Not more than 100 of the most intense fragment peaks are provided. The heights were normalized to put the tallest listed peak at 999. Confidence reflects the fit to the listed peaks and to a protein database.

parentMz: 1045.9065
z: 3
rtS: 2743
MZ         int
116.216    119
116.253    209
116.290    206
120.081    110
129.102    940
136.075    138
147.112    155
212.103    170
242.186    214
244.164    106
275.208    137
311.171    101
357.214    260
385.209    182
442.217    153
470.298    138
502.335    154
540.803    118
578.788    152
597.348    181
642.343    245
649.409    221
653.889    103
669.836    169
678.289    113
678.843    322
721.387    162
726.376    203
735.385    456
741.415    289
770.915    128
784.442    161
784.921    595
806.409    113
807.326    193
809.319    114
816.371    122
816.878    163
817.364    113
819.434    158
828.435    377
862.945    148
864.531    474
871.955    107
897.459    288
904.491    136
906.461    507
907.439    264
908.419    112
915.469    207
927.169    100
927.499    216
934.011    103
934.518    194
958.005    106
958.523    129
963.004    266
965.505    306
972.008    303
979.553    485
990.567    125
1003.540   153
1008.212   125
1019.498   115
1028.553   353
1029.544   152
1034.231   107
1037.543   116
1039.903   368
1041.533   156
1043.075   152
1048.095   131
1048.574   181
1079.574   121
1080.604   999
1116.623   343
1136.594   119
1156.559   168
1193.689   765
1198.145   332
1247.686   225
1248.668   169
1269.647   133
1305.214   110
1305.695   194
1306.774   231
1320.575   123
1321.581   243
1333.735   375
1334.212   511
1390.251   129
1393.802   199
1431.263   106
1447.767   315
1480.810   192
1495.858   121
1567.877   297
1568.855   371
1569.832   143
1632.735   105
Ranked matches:
* LKDLGDVYHDISLVSSSLLTDSKFGGLKK (confidence 0.99)
Mods: none | Formula: C141H231N35O45 | Calculated mass: 3134.6863 Da | Error: +3.6 ppm | Matched intensity: 71% | Cleavages seen: 25 of 28 | Protein: Verru_Chthon cassette protein A (Amuc_0172, B2ULX2) | Position in protein: 297-325 | Protein's organism: Akkermansia muciniphila | Observed mass: 3134.698 Da | Stretches of unproven order: S22-K23, G25-L27
Fragment matches: [(147.112, "y1"), (275.208, "y2"), (502.335, "y5"), (649.409, "y6"), (864.531, "y8"), (979.553, "y9"), (1080.604, "y10"), (540.803, "y10++"), (1193.689, "y11"), (597.348, "y11++"), (1306.774, "y12"), (653.889, "y12++"), (1393.802, "y13"), (1480.810, "y14"), (1567.877, "y15"), (784.442, "y15++"), (990.567, "y19++"), (1048.095, "y20++"), (1116.623, "y21++"), (1198.145, "y22++"), (1247.686, "y23++"), (1305.214, "y24++"), (1390.251, "y26++"), (927.169, "y26+++"), (1447.767, "y27++"), (965.505, "y27+++"), (1008.212, "y28+++"), (242.186, "b2"), (357.214, "b3"), (470.298, "b4"), (642.343, "b6"), (741.415, "b7"), (904.491, "b8"), (1041.533, "b9"), (1156.559, "b10"), (578.788, "b10++"), (1269.647, "b11"), (678.843, "b12++"), (735.385, "b13++"), (1568.855, "b14"), (784.921, "b14++"), (828.435, "b15++"), (871.955, "b16++"), (915.469, "b17++"), (972.008, "b18++"), (1028.553, "b19++"), (1136.594, "b21++"), (1431.263, "b27++"), (129.102, "y1-H2O"), (669.836, "b12-H2O++"), (726.376, "b13-H2O++"), (819.434, "b15-H2O++"), (862.945, "b16-H2O++"), (906.461, "b17-H2O++"), (963.004, "b18-H2O++"), (1039.903, "precursor-H2O+++"), (385.209, "internal-LGDV"), (120.081, "immonium F"), (136.075, "immonium Y"), (927.499, "y26+++ isotope")]
Looks chimeric with: VGPGMPVEITGFSETPNVGDELVEMENER [z=3] - b4 311.171, y5 678.289, y6 807.326, y11 1320.575

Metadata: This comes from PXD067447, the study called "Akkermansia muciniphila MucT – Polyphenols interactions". The sample derives from Akkermansia muciniphila ATCC BAA-835. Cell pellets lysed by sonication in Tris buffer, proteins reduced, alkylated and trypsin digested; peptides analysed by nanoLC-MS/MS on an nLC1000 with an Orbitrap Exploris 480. Experimental condition: strain: MucT (ATCC BAA-835); material: cells; medium: basal medium; treatment: vehicle control; time: 12 h. Digested with trypsin. Fragment spectra were generated by HCD and measured on Orbitrap Exploris 480.